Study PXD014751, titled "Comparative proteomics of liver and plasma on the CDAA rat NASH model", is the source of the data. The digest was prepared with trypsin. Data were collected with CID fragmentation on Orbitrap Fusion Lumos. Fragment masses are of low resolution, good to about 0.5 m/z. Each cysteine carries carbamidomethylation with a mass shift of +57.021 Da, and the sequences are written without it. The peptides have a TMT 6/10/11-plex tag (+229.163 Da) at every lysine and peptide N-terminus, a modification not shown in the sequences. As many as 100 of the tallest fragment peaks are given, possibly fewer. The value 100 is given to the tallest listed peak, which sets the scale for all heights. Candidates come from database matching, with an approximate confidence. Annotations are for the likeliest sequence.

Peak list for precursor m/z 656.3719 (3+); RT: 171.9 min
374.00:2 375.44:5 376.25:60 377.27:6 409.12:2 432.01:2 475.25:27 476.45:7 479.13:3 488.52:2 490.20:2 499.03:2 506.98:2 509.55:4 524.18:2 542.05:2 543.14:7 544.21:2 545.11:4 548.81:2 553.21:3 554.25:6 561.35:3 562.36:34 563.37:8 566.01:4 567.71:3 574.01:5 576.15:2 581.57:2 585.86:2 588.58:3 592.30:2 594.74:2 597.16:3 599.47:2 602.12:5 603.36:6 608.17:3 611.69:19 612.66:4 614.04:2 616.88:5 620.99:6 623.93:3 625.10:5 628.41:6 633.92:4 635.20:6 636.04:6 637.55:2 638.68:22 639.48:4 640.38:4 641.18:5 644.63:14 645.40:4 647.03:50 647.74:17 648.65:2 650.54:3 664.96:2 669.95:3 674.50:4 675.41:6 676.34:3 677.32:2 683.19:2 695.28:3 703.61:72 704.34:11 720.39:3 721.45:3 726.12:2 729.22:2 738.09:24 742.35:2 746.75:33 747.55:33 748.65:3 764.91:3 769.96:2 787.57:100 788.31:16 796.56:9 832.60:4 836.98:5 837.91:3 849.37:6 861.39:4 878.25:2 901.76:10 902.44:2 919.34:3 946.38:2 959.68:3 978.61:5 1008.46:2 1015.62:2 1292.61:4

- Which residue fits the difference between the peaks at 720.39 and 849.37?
  The gap is 128.98, which matches glutamate (E), residue mass 129.04.

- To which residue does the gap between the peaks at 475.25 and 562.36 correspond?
  A residue mass of 87.03, that of serine (S), matches the observed gap of 87.11.

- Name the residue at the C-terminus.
  Lysine, K.

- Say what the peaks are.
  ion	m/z
b12-H2O++	787.57
b10++	703.61
y1	376.25
b9++	647.03
y3	562.36
b11++	746.75
y2	475.25
b11-H2O++	738.09
b8++	611.69
b12++	796.56
y3 isotope	563.37
y1 isotope	377.27
y4	675.41
b5	849.37
b9	1292.61
b4	720.39
y4 isotope	676.34

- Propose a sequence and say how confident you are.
  IYTLEEQDAISVK (prob. 0.99)

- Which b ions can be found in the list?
  b4, b5, b8, b9, b10, b11 and b12.

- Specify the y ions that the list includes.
  y1, y2, y3 and y4.

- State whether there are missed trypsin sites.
  No, none.